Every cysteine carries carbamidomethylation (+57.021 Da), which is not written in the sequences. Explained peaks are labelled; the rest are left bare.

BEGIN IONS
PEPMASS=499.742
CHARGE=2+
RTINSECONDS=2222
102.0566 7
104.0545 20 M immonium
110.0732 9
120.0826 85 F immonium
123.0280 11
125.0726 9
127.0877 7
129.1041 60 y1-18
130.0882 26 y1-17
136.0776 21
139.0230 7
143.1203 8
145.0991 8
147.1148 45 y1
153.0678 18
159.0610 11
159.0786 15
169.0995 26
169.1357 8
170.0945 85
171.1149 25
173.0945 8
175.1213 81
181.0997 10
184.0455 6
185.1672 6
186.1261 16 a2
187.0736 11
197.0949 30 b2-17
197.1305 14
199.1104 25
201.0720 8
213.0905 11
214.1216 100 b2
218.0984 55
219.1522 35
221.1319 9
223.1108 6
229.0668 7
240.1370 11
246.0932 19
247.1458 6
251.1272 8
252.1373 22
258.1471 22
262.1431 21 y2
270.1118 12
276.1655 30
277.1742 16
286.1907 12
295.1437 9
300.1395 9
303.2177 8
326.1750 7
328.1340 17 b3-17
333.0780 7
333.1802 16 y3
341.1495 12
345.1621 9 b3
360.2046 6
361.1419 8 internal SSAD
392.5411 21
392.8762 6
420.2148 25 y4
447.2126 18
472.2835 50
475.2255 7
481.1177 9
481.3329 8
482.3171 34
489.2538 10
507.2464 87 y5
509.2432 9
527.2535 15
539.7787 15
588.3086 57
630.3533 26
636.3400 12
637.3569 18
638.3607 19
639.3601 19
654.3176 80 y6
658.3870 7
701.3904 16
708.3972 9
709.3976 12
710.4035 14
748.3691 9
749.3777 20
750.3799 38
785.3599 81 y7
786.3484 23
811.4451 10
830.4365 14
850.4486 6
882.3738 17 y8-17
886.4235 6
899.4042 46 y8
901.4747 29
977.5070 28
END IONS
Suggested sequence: VNMFSSADK (confident)
Mods: none
Chemical formula: C42H67N11O15S
Protein: Glycosyltransferase family 4 protein (RAK27_07430, A0AAW9JV64)
Neutral mass: 997.469 Da
Order taken from the database: none

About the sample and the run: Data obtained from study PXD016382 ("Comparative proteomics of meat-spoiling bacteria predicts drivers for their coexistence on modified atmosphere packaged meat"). Sample details: material: bacterial cells; medium: meat simulation medium; time: exponential growth phase. Protease used: trypsin. For these measurements the instrument was Q Exactive HF-X and fragmentation was done by HCD.